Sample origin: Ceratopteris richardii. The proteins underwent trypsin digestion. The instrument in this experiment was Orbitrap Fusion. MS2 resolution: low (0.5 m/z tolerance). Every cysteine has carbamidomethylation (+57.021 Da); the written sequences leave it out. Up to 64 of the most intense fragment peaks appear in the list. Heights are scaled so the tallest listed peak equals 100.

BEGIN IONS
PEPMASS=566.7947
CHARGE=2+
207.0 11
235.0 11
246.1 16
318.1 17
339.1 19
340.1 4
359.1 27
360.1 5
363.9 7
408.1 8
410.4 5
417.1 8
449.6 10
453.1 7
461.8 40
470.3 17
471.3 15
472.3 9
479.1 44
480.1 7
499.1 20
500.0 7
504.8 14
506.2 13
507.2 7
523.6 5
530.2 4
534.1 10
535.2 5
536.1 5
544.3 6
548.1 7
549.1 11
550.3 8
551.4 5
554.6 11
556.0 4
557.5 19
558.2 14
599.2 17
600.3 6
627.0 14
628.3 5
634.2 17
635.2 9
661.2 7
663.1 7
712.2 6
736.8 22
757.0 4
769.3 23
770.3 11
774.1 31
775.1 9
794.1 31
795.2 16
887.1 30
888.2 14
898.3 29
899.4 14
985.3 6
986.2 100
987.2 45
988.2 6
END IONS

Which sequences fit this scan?
(-17.03)-QVQCAGFLVK, 0.99

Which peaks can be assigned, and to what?
y2+ = 246.1, b3+ = 339.1, y3+ = 359.1, y3+ iso1 = 360.1, y8++ = 461.8, b4+ = 499.1, b4+ iso1 = 500.0, y4+ = 506.2, parent-H2O++ = 557.5, b6+ = 627.0, y6+ = 634.2, y6+ iso1 = 635.2, b7-NH3+ = 757.0, b7+ = 774.1, b7+ iso1 = 775.1, y7+ = 794.1, y7+ iso1 = 795.2, b8+ = 887.1, b8+ iso1 = 888.2, b9+ = 986.2, b9+ iso1 = 987.2

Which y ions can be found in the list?
y2, y3, y4, y6, y7 and y8.

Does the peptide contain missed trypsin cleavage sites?
None present.

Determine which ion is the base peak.
m/z 986.2 is identified as b9+, representing the first 9 residues (QVQCAGFLV), charge 1+.